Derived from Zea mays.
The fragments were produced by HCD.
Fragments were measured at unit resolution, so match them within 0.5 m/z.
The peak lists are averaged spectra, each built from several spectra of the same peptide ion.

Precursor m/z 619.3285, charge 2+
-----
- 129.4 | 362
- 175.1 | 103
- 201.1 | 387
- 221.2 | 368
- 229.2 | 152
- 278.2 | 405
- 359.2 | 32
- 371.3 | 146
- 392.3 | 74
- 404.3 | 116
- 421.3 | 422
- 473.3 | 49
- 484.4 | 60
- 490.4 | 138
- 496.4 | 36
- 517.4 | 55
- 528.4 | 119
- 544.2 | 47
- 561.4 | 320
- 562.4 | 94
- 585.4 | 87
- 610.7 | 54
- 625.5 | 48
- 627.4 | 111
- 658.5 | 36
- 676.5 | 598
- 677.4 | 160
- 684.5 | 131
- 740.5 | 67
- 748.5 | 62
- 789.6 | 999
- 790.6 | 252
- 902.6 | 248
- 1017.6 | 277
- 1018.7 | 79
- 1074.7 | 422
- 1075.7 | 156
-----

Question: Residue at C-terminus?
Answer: Lysine, written K.

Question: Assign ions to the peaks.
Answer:
y2+ +MK 278.2
y4+ +VI 490.4
y5+ +A 561.4
y6+ +D 676.5
y7+ +I 789.6
y8+ +I 902.6
y9+ +D 1017.6
y10+ +G 1074.7
b2+ +YG 221.2
b5+ +DII 562.4
b6+ +D 677.4
b7+ +A 748.5
y4-NH3+ 473.3
y6-H2O+ 658.5
a4+ 421.3
y7+ 13C 790.6
y9+ 13C 1018.7
y10+ 13C 1075.7

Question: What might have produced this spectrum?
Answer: YGDIIDAVIMK
Confidence: very strong, 99%

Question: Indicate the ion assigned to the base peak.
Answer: The ion y7+ accounts for m/z 789.6: the last 7 residues (IDAVIMK), charge 1+.